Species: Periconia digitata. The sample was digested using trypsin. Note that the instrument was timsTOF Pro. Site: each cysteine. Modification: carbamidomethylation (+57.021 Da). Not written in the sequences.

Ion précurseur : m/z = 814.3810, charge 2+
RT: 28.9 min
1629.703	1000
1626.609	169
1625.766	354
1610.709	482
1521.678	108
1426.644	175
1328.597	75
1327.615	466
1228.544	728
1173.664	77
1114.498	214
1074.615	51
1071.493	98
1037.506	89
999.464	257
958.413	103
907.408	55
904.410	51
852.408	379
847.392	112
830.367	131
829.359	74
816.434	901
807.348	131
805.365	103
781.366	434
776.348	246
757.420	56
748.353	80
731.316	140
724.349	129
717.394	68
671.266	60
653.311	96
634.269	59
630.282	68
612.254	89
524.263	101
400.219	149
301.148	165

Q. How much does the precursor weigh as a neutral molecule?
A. By the relation M = (m/z − 1.00728) × 2, M is 1626.747 Da.

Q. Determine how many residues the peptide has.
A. The peptide is 15 residues long.

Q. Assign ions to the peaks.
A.
* 524.26 = y4
* 653.31 = y5
* 724.35 = y6
* 781.37 = y7
* 852.41 = y8
* 999.46 = y9
* 1114.50 = y10
* 1228.54 = y11
* 1327.62 = y12
* 301.15 = b3
* 400.22 = b4
* 776.35 = b7
* 847.39 = b8
* 904.41 = b9
* 612.25 = b6-NH3
* 830.37 = b8-NH3
* 958.41 = b10-NH3
* 748.35 = a7
* 805.37 = prec-H2O++

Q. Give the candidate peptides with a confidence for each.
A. SNVVNDFAGAETFEK
P(correct): 99%
Alternatives: nothing close